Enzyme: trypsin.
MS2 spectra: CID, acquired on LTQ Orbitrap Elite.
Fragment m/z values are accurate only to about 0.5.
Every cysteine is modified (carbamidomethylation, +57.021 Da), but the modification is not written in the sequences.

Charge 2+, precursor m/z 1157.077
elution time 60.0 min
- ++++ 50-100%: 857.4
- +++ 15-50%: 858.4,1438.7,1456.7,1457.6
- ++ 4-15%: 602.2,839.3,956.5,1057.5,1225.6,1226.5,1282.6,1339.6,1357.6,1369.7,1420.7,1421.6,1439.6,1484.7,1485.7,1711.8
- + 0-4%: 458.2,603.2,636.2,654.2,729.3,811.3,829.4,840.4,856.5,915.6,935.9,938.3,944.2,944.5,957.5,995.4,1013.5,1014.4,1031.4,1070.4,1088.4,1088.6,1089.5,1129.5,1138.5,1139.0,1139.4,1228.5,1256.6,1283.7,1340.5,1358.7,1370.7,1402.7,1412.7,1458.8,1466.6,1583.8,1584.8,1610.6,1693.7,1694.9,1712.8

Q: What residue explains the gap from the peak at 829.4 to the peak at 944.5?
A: It works out to 115.1, which fits aspartate (D) (residue mass 115.0).

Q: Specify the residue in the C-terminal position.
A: K, that is, lysine.

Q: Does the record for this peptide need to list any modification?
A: Negative.

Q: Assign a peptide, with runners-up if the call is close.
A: LLTDGTEVDSGPATVPGTPTAEGK, probability 99%

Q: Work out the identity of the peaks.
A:
  602.2 y6
  857.4 y9 +PGT
  956.5 y10 +V
  1057.5 y11 +T
  1225.6 y13 +PA
  1282.6 y14 +G
  1369.7 y15 +S
  1484.7 y16 +D
  1583.8 y17 +V
  829.4 b8
  944.5 b9 +D
  1088.4 b11 +SG
  1256.6 b13 +PA
  1357.6 b14 +T
  1456.7 b15 +V
  1711.8 b18 +PGT
  839.3 y9-H2O
  1466.6 y16-H2O
  811.3 b8-H2O
  1013.5 b10-H2O
  1070.4 b11-H2O
  1339.6 b14-H2O
  1438.7 b15-H2O
  1693.7 b18-H2O
  603.2 y6 iso1
  858.4 y9 iso1
  957.5 y10 iso1
  1226.5 y13 iso1
  1283.7 y14 iso1
  1340.5 b14-H2O iso1
  1358.7 b14 iso1
  1370.7 y15 iso1
  1439.6 b15-H2O iso1
  1457.6 b15 iso1
  1485.7 y16 iso1
  1584.8 y17 iso1